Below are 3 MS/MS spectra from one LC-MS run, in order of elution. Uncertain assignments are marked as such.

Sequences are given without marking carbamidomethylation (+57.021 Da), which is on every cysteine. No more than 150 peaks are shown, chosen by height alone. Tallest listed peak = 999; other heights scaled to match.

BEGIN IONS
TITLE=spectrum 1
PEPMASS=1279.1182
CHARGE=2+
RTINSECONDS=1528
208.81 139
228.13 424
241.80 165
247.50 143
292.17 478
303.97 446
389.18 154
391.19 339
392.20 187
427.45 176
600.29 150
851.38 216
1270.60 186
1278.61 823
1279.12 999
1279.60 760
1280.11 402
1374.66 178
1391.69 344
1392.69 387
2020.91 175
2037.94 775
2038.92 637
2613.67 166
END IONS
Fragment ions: none made
Putative IDs: unassigned

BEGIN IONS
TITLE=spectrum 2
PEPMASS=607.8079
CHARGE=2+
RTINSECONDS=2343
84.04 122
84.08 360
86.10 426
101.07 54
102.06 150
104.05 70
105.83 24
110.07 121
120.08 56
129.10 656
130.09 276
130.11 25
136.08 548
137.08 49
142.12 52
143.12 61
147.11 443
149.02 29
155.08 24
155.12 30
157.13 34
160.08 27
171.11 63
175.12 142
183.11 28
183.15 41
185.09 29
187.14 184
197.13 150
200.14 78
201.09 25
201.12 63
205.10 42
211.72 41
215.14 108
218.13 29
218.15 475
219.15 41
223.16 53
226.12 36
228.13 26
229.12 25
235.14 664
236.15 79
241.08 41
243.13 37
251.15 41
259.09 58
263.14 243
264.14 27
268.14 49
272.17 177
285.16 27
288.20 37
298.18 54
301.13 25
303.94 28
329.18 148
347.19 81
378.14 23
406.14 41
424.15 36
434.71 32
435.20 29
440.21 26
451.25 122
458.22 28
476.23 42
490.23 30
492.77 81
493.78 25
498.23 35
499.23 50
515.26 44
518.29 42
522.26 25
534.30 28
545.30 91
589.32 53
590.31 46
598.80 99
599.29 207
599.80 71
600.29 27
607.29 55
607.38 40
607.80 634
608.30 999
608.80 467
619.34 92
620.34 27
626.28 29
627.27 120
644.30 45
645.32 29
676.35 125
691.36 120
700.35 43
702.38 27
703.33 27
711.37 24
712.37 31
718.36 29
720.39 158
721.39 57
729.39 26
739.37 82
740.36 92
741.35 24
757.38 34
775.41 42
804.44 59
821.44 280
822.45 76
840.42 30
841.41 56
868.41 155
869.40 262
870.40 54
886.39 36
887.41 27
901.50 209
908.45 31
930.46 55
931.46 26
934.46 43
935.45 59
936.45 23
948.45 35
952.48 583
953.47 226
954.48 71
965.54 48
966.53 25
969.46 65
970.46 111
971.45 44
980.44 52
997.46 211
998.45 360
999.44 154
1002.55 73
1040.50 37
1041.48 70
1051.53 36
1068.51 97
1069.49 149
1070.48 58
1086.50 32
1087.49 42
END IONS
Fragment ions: y1 +R = 175.12; y4 +TLE = 518.29; y5 +T = 619.34; y6 +T = 720.39; y7 +T = 821.44; y8 +M = 952.48; b2 +YV = 263.14; b9 = 1040.50; y6-H2O = 702.38; y8-H2O = 934.46; y8-NH3 = 935.45; a2 = 235.14; p-H2O^2+ = 598.80; p-NH3^2+ = 599.29; p^2+ = 607.80; immonium E-H2O = 84.04; immonium L/I = 86.10; immonium E = 102.06; immonium M = 104.05; immonium Y = 136.08; immonium Y isotope = 137.08; a2 isotope = 236.15; b2 isotope = 264.14; p-NH3^2+ isotope = 599.80; p-NH3^2+ 2nd isotope = 600.29; y5 isotope = 620.34; y6 isotope = 721.39; y8-NH3 isotope = 936.45; y8 isotope = 953.47; y8 2nd isotope = 954.48
Putative IDs:
* YVMTTTTLER (very high, 98%)
Modified residues: none
Error: -0.0 ppm
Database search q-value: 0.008

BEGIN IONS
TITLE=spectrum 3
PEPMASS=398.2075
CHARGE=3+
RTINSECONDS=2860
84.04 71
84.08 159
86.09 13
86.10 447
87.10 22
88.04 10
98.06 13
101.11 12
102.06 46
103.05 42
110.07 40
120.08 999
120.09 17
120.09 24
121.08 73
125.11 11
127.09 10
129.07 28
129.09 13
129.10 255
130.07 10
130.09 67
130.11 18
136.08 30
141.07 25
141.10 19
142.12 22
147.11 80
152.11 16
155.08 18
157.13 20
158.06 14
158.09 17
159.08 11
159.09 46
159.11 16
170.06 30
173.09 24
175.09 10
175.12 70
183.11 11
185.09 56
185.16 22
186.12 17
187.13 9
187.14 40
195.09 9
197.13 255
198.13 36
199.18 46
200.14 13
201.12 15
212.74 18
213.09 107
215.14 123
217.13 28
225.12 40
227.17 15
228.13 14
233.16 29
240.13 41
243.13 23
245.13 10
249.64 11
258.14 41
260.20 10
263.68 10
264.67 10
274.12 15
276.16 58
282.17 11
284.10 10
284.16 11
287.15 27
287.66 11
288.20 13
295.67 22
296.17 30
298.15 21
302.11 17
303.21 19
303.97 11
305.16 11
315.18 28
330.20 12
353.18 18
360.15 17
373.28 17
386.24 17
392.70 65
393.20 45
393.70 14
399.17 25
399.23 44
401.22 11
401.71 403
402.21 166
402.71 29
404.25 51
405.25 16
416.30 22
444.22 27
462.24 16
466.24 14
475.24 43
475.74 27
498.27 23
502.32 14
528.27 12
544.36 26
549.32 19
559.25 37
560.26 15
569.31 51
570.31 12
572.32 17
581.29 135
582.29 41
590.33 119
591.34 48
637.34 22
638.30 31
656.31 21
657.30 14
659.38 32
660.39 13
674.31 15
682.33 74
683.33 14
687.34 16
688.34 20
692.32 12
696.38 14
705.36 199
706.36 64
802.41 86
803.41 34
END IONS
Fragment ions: none made
Putative IDs: unknown

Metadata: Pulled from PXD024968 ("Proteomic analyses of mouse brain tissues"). The sample was sourced from Mus musculus. The peptides result from digestion with trypsin. Acquired on Q Exactive HF with HCD.